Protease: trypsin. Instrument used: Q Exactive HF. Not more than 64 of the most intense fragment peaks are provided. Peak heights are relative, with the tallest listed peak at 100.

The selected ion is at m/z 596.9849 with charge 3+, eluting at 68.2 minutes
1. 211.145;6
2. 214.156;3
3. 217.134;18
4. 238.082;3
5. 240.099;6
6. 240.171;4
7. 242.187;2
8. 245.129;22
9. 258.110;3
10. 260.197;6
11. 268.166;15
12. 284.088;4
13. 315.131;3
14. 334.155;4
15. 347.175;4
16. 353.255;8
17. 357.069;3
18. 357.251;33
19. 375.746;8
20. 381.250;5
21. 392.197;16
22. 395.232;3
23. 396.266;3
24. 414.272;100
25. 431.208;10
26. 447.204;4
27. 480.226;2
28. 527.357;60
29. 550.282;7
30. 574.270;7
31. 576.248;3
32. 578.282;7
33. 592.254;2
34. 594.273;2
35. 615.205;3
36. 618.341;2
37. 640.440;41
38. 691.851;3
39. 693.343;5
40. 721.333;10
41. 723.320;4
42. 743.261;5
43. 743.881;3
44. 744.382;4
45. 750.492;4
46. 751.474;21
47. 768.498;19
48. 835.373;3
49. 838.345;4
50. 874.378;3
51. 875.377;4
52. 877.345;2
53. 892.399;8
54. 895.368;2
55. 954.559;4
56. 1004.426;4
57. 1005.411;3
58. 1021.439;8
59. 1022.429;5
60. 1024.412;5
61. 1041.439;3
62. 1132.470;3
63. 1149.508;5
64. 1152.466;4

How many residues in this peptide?
It has 15 residues.

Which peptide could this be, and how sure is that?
{"FPFWE[+14.0157]NGEQLIGPLK": "90%"}

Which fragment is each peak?
260.197 -> y2, 357.251 -> y3, 414.272 -> y4, 527.357 -> y5, 640.440 -> y6, 768.498 -> y7, 954.559 -> y9, 245.129 -> b2, 392.197 -> b3, 578.282 -> b4, 721.333 -> b5, 835.373 -> b6, 892.399 -> b7, 1021.439 -> b8, 1149.508 -> b9, 242.187 -> y2-H2O, 751.474 -> y7-NH3, 875.377 -> b7-NH3, 1004.426 -> b8-NH3, 1132.470 -> b9-NH3, 217.134 -> a2, 550.282 -> a4, 693.343 -> a5, 211.145 -> internal-PL, 240.099 -> internal-E[+14.0157]N-H2O, 258.110 -> internal-E[+14.0157]N, 268.166 -> internal-IGP, 315.131 -> internal-E[+14.0157]NG, 334.155 -> internal-FW, 381.250 -> internal-LIGP, 431.208 -> internal-PFW, 574.270 -> internal-PFWE[+14.0157]

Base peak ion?
mz=414.272; ion=y4; description=the last 4 residues (GPLK), charge 1+

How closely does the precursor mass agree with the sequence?
The calculated m/z is 596.9822, so the error is +4.6 ppm.

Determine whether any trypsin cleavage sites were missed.
No missed cleavages.